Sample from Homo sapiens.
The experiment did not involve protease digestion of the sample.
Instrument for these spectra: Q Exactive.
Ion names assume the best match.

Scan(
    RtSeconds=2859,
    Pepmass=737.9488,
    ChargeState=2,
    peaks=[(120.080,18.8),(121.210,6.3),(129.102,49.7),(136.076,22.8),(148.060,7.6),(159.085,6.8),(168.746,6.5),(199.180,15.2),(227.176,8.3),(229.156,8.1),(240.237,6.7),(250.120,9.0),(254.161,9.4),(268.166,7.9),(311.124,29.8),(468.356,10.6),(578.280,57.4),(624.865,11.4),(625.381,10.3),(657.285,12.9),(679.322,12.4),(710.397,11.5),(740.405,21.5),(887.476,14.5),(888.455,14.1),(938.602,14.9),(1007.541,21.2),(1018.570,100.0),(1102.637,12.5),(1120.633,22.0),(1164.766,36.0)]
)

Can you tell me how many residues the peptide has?
The peptide has 13 residues.

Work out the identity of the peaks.
136.076 [imm Y], 148.060 [y1], 199.180 [a2], 227.176 [b2], 268.166 [int. PGL], 311.124 [y2], 468.356 [b4], 578.280 [y5], 624.865 [y11++], 679.322 [y6], 1007.541 [y9], 1120.633 [y10], 1164.766 [b11]

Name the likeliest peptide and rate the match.
ILKLSKLTPGLYE
Match probability: 99%

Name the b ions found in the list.
b2, b4 and b11.